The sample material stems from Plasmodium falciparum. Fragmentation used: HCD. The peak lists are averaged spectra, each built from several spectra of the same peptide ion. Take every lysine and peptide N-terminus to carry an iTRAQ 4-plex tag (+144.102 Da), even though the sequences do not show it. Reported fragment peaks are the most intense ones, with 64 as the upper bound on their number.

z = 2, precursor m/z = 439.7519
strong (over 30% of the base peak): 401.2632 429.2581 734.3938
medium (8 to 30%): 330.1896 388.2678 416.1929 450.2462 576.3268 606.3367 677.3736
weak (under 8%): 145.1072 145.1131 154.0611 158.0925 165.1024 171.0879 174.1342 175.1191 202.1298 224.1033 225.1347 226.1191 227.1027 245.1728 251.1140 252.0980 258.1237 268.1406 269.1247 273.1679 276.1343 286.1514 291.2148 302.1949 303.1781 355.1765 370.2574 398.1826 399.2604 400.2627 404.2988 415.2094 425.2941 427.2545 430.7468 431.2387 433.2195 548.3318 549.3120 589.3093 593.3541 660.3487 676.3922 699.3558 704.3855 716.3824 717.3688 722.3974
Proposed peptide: GAGVFQR (confidence 0.99)
Modifications: only the fixed ones | Chemical formula: C36[13C]3H63N12[15N]O10 | Bond coverage: 6 of 6 | Stretches of unproven order: none
Marked peaks:
401.2632	a4
429.2581	b4
677.3736	y6
330.1896	b3
576.3268	b5
606.3367	y5
450.2462	y3
548.3318	a5
704.3855	b6
273.1679	b2
175.1191	y1
202.1298	b1
158.0925	y1-NH3
174.1342	a1
145.1072	whole tag
433.2195	y3-NH3
549.3120	y4
245.1728	a2
276.1343	internal FQ
430.7468	parent-H2O(2+)
286.1514	y2-NH3
431.2387	parent-NH3(2+)
302.1949	a3
303.1781	y2
589.3093	y5-NH3
660.3487	y6-NH3
676.3922	a6